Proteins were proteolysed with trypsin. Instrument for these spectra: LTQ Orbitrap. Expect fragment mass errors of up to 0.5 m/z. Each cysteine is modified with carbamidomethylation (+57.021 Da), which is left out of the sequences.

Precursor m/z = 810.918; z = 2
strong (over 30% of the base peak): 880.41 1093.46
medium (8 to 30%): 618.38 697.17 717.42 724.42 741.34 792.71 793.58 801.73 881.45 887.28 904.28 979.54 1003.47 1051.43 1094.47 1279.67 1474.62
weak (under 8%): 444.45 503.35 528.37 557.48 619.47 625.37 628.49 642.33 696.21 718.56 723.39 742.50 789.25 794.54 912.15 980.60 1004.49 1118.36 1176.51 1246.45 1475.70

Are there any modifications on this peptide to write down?
None to report.

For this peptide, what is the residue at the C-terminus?
Lysine [K].

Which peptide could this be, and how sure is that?
IDLWNVYVDQEVK (99%)

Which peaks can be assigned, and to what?
503.35 = y4, 618.38 = y5, 717.42 = y6, 880.41 = y7, 979.54 = y8, 1093.46 = y9, 1279.67 = y10, 697.17 = y11++, 528.37 = b4, 642.33 = b5, 741.34 = b6, 1003.47 = b8, 1246.45 = b10, 1474.62 = b12, 625.37 = b5-NH3, 723.39 = b6-H2O, 724.42 = b6-NH3, 801.73 = parent-H2O++, 619.47 = y5 13C, 718.56 = y6 13C, 742.50 = b6 13C, 881.45 = y7 13C, 980.60 = y8 13C, 1004.49 = b8 13C, 1094.47 = y9 13C, 1475.70 = b12 13C

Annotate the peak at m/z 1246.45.
At m/z 1246.45: b10, corresponding to the first 10 residues (IDLWNVYVDQ), charge 1+.

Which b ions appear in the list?
b4, b5, b6, b8, b10 and b12.

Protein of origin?
rRNA biogenesis protein RRP5 (RRP5, Q05022), residues 1652 to 1664.